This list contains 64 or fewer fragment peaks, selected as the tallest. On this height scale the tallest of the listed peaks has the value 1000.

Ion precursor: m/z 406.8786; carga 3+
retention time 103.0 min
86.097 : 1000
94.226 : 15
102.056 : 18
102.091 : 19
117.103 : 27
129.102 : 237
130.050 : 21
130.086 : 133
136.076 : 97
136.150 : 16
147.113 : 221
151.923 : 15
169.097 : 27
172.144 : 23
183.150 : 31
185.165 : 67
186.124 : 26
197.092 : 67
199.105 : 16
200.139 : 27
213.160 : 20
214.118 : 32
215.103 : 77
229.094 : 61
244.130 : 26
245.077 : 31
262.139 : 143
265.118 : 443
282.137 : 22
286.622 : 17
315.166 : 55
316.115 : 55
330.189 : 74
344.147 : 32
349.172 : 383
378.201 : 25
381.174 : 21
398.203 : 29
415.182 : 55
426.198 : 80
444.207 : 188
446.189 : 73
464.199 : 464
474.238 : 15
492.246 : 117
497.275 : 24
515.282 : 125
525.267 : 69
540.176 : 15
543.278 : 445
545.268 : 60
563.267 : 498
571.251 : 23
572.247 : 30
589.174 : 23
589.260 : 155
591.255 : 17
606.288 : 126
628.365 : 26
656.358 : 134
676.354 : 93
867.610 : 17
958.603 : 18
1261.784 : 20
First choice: KADEVIVDSDK, 0.99
Modified residues: none | Elemental formula: C51H87N13O21 | Calculated monoisotopic mass: 1217.6139 Da | Share of listed intensity explained: 74% | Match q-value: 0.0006 | Precursor neutral mass: 1217.614 Da | Residues whose order the peaks leave open: K1-A2
Identified fragments:
  86.097 L/I immonium
  102.056 E immonium
  129.102 y1-18
  130.086 y1-17
  147.113 y1
  172.144 a2
  185.165 internal VI-28
  200.139 b2
  213.160 internal VI
  215.103 internal VD
  244.130 y2-18
  245.077 internal DE
  262.139 y2
  282.137 y5^2
  315.166 b3
  316.115 internal ADE
  344.147 internal DEV
  349.172 y3
  415.182 internal ADEV
  426.198 b4-18
  444.207 b4
  446.189 y4-18
  464.199 y4
  515.282 a5
  525.267 b5-18
  543.278 b5
  563.267 y5
  628.365 a6
  656.358 b6
  676.354 y6

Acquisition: Experimental condition: organism: Helicobacter pylori. For digestion, trypsin was used.